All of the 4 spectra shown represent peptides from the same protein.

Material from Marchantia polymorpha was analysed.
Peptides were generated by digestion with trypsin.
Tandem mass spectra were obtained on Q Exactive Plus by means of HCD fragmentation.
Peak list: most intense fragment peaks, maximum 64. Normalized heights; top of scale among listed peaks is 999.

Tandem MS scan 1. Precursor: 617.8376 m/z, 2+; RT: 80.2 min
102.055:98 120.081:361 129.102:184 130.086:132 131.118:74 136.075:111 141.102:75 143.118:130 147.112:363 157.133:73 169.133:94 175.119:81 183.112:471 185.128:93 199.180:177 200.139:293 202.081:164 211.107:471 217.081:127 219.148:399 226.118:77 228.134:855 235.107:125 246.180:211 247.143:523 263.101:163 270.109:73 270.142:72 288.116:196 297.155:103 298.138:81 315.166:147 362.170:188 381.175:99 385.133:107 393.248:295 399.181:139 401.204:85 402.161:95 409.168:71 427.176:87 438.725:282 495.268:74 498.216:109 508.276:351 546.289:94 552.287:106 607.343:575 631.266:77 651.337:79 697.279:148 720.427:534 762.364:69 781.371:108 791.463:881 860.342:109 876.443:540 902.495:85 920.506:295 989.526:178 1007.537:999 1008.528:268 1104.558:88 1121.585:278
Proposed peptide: LNSEAIVDFVK (confidence 99%)
Annotated peaks:
102.055,imm(E)
120.081,imm(F)
129.102,y1-H2O
130.086,y1-NH3
147.112,y1
157.133,AI-CO internal
185.128,AI internal
200.139,a2
202.081,NS internal
211.107,b2-NH3
217.081,SE internal
219.148,FV-CO internal
228.134,b2
235.107,DF-CO internal
246.180,y2
247.143,FV internal
263.101,DF internal
270.109,SEA-H2O internal
288.116,SEA internal
297.155,b3-H2O
298.138,b3-NH3
315.166,b3
362.170,VDF internal
393.248,y3
401.204,SEAI internal
402.161,NSEA internal
495.268,y9-H2O 2+
498.216,b5-NH3
508.276,y4
552.287,y10-H2O 2+
607.343,y5
720.427,y6
791.463,y7
902.495,y8-H2O
920.506,y8
989.526,y9-H2O
1007.537,y9
1104.558,y10-NH3
1121.585,y10

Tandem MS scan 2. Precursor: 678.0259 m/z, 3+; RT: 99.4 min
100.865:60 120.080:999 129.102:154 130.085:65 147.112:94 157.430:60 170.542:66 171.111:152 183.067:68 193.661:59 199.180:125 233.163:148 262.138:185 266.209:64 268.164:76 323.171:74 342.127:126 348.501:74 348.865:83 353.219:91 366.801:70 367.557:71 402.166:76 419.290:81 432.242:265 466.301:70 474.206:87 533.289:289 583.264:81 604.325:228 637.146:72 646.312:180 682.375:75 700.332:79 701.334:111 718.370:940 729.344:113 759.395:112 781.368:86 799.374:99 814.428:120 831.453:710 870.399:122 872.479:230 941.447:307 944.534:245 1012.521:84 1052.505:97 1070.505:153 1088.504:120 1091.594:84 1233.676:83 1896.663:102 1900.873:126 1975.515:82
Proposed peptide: LGSTPEDVAAFLINATGLDK (confidence 99%)
Annotated peaks:
120.080,imm(F)
129.102,y1-H2O
130.085,y1-NH3
147.112,y1
171.111,b2
262.138,y2
342.127,PED internal
432.242,y4
533.289,y5
583.264,PEDVAA internal
604.325,y6
701.334,y7-NH3
718.370,y7
781.368,b8-H2O
799.374,b8
814.428,y8-NH3
831.453,y8
941.447,b10
944.534,y9
1070.505,b11-H2O
1091.594,y10
1233.676,y12

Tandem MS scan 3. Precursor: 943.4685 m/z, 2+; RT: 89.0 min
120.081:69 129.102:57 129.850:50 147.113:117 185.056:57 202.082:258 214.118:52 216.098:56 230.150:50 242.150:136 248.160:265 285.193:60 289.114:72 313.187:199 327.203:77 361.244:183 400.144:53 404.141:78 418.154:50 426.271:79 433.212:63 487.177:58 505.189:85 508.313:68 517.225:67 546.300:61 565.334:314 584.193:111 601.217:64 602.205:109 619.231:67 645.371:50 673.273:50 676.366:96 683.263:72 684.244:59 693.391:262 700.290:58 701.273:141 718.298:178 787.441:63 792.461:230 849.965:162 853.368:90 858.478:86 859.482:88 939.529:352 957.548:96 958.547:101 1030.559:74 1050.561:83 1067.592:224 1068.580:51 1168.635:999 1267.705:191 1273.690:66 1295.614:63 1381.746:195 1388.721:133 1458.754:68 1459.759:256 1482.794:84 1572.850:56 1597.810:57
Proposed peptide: SNSDTNVTQFVQGFITK (confidence 99%)
Annotated peaks:
120.081,imm(F)
129.102,y1-H2O
147.113,y1
185.056,b2-NH3
202.082,b2
214.118,NV internal
216.098,TN internal
230.150,y2-H2O
248.160,y2
289.114,b3
361.244,y3
404.141,b4
418.154,NSDT internal
487.177,b5-H2O
505.189,b5
508.313,y4
565.334,y5
601.217,b6-H2O
602.205,b6-NH3
619.231,b6
676.366,y6-NH3
693.391,y6
700.290,b7-H2O
701.273,b7-NH3
718.298,b7
792.461,y7
939.529,y8
1050.561,y9-NH3
1067.592,y9
1168.635,y10
1267.705,y11
1381.746,y12
1482.794,y13
1597.810,y14
Apparently also in the isolation window: VAAAIADSDIVAAAVLSGNR [z=2] - b3 242.150, b4 313.187, b5 426.271, y4 433.212, y5 546.300, y6 645.371, y8 787.441, y9 858.478, y10 957.548, y15 1458.754

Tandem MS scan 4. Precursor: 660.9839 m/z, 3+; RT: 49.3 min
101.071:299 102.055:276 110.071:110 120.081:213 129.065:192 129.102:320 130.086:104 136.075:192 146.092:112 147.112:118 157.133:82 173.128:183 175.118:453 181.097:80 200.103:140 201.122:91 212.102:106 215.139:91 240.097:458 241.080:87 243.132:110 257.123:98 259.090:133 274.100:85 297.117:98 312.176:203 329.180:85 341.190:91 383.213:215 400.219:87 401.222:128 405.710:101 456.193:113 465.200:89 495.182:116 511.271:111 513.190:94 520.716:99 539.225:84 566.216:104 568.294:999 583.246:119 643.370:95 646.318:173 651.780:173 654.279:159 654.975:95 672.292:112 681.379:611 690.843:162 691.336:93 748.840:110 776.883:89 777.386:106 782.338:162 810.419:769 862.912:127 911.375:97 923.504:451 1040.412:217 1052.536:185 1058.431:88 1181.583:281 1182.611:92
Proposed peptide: QQGDTAAQEELEIGQAHR (confidence 99%)
Annotated peaks:
101.071,a1
102.055,imm(E)
110.071,imm(H)
175.118,y1
200.103,AQ internal
215.139,EL-CO internal
240.097,b2-NH3
241.080,EE-H2O internal
243.132,EL internal
257.123,b2
259.090,EE internal
274.100,GDT internal
297.117,b3-NH3
312.176,y2
341.190,y6 2+
383.213,y3
405.710,y7 2+
511.271,y4
513.190,b5-NH3
568.294,y5
583.246,b6-H2O
646.318,y11-H2O 2+
654.279,b7-H2O
654.975,p-H2O 3+
672.292,b7
681.379,y6
690.843,y12 2+
776.883,y14 2+
777.386,y14 2+ 13C
782.338,b8-H2O
810.419,y7
862.912,y16 2+
911.375,b9-H2O
923.504,y8
1040.412,b10-H2O
1052.536,y9
1058.431,b10
1181.583,y10

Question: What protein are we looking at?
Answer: SEC7 domain-containing protein (AXG93_2637s1050, A0A176VEI4).